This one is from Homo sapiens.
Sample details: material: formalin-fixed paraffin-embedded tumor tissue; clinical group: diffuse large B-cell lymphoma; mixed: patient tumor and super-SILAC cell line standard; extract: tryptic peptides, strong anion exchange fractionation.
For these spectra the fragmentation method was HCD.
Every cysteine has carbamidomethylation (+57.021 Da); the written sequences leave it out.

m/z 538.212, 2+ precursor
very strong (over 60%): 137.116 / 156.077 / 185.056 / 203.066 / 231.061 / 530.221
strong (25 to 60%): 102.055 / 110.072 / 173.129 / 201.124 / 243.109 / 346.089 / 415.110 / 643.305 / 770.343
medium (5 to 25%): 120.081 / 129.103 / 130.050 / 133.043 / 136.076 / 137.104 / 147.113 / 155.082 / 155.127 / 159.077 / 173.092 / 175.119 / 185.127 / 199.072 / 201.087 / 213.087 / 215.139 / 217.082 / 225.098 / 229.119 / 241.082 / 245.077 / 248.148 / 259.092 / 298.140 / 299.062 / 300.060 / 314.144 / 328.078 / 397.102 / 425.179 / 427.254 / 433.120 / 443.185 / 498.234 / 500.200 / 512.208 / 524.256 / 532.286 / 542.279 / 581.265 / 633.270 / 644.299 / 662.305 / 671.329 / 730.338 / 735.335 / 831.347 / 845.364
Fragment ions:
  156.077 y1 +H
  243.109 y2 +S
  314.144 y3 +A
  443.185 y4 +E
  530.221 y5 +S
  643.305 y6 +L
  730.338 y7 +S
  845.364 y8 +D
  231.061 b2 +DD
  346.089 b3 +D
  433.120 b4 +S
  225.098 y2-H2O
  425.179 y4-H2O
  512.208 y5-H2O
  328.078 b3-H2O
  415.110 b4-H2O
  203.066 a2
  159.077 AS internal
  173.092 EA-CO internal
  173.129 SL-CO internal
  199.072 SE-H2O internal
  201.087 EA internal
  201.124 SL internal
  217.082 SE internal
  102.055 imm E
  110.072 imm H
Call: DDDSLSEASH
Assignment confidence: 0.99
Lower-ranked matches: nothing close
Mods: none | Elemental formula: C41H62N12O22 | Calculated monoisotopic mass: 1074.4102 Da | Share of listed intensity explained: 58% | Measured neutral mass: 1074.409 Da